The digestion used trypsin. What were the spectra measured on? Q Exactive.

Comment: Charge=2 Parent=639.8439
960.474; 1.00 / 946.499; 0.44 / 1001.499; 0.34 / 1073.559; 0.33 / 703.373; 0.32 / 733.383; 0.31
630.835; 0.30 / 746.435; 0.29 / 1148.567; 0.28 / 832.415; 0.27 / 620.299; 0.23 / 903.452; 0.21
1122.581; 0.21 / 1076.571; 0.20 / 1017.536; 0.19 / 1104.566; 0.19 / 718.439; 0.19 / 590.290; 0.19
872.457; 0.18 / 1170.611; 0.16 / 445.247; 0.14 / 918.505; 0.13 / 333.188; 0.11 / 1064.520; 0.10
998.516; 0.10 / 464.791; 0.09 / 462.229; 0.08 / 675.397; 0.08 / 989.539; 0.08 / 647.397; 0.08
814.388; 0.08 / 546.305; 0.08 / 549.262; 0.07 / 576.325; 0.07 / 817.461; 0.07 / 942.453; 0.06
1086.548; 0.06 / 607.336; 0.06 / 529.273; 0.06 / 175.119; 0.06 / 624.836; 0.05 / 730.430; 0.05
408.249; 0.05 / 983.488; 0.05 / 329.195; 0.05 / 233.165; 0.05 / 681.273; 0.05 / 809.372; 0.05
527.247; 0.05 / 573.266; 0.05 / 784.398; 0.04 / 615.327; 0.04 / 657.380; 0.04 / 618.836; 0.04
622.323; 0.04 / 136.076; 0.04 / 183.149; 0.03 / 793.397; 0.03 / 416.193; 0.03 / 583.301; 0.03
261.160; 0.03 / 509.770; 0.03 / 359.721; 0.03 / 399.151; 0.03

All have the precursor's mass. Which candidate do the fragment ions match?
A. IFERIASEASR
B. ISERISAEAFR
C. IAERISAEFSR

The peptide is IFERIASEASR (A). Match counts for b and y ions: 16 for A, 3 for B and 4 for C.

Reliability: confident
Identified fragments:
* 175.119 = y1
* 233.165 = a2
* 261.160 = b2
* 333.188 = y3
* 445.247 = y8^2
* 462.229 = y4
* 509.770 = y9^2
* 529.273 = b4-17
* 546.305 = b4
* 549.262 = y5
* 583.301 = y10^2
* 620.299 = y6
* 630.835 = prec-18^2
* 730.430 = b6
* 733.383 = y7
* 817.461 = b7
* 872.457 = y8-17
* 918.505 = a8
* 946.499 = b8
* 989.539 = a9
* 1001.499 = y9-17
* 1017.536 = b9
* 1076.571 = a10
* 1086.548 = b10-18
* 1104.566 = b10
* 1148.567 = y10-17